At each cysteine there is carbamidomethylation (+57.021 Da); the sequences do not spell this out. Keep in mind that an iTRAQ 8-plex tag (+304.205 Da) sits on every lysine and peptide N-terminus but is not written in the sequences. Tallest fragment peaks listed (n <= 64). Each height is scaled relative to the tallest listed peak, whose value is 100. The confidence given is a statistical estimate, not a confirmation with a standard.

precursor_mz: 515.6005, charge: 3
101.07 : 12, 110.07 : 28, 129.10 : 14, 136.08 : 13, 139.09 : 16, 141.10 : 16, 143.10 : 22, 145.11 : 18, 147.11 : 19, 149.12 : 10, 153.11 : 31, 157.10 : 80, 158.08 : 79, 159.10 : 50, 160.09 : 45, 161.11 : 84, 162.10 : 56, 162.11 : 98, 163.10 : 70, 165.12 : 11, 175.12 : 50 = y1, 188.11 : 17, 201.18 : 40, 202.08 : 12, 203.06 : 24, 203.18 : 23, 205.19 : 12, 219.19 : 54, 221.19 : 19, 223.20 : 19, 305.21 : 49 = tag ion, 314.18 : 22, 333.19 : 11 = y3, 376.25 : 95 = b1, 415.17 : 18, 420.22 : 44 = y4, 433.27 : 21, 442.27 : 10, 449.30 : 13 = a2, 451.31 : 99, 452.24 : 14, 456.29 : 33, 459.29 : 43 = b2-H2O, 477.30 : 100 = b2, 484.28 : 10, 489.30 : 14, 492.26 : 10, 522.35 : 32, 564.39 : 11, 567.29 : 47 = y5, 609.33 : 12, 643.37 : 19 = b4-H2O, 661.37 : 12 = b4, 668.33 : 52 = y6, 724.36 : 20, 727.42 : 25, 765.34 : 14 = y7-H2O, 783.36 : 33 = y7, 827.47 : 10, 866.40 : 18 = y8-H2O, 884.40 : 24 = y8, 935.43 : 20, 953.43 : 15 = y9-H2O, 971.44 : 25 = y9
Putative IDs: {"ATPSTDTFSSAR": "firm, 99%"}
PTMs: only the fixed ones
Formula: C58[13C]7H105N18[15N]O24
Peptide ends: one end was not made by the enzyme
Order not shown by the fragments: S10-A11

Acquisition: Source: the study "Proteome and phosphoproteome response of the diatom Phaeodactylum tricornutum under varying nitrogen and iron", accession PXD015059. The sample derives from Phaeodactylum tricornutum. Experimental condition: material: cells. Digestion enzyme: trypsin. Instrument: LTQ Orbitrap Velos.